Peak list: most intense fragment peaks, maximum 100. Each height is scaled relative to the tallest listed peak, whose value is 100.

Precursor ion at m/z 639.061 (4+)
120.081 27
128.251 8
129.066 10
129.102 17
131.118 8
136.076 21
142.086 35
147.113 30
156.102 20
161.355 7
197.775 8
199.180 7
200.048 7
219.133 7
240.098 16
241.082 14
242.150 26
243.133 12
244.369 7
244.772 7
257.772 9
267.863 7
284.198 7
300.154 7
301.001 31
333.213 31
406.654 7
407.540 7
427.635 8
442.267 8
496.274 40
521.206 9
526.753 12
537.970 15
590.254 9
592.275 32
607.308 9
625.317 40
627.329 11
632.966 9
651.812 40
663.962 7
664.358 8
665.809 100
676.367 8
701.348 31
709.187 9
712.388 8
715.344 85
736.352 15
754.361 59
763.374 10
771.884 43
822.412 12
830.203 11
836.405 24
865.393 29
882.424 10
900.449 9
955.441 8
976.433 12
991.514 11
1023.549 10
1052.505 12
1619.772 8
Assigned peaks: 665.809 -> b10^2, 715.344 -> b11^2, 754.361 -> y5, 771.884 -> b12^2, 625.317 -> y4, 496.274 -> y3, 592.275 -> b9^2, 333.213 -> y2, 147.113 -> y1, 865.393 -> y6-NH3, 120.081 -> imm(F), 242.150 -> b2, 836.405 -> b13^2, 136.076 -> imm(Y), 129.102 -> y1-H2O, 736.352 -> y5-H2O, 526.753 -> b8^2, 243.133 -> LE internal, 1052.505 -> b8, 763.374 -> b12-NH3^2, 882.424 -> y6, 607.308 -> y4-H2O
Suggested sequence: LQQFFNHHMFVLEQEEYK(cm)K
Probability: 0.75
Precursor neutral mass: 2552.215 Da

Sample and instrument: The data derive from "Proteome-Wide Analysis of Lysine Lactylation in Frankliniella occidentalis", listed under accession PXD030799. The sample derives from Frankliniella sp. BIOUG14947-G11. The sample: material: whole insect; extract: anti-lactyllysine immunoaffinity enrichment. The digest was prepared with trypsin. The peptide ions were fragmented by HCD; the mass spectrometer was Q Exactive HF.